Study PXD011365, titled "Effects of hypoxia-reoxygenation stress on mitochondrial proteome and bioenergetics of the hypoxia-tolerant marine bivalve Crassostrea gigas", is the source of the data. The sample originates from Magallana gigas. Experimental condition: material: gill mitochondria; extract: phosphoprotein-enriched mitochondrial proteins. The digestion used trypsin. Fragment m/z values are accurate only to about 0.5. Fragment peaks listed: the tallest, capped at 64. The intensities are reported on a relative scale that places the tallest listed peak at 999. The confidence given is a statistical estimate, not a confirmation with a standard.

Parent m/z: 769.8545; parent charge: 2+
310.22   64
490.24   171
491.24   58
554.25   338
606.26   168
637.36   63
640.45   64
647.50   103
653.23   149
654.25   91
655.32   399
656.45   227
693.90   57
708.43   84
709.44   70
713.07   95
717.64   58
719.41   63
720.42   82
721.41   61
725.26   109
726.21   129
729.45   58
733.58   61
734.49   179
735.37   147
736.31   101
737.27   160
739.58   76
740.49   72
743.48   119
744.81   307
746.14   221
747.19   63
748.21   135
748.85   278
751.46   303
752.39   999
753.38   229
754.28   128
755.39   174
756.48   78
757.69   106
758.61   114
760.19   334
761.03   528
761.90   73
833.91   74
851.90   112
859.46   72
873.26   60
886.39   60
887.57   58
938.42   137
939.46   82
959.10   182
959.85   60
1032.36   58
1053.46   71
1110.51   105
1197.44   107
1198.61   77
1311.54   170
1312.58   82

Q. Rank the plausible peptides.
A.
1. NLNSGDGIDYSQQK: 99%

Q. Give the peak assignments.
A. 490.24 [y4]; 491.24 [y4 13C]; 647.50 [y12-H2O^2]; 653.23 [y5]; 713.07 [y13^2]; 761.03 [precursor-H2O^2]; 886.39 [b9]; 938.42 [y8]; 939.46 [y8 13C]; 1032.36 [b10-NH3]; 1053.46 [y9]; 1110.51 [y10]; 1197.44 [y11]; 1198.61 [y11 13C]; 1311.54 [y12]; 1312.58 [y12 13C]

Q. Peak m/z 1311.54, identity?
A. m/z 1311.54 represents y12, namely the last 12 residues (NSGDGIDYSQQK), charge 1+.

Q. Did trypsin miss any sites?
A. None were missed.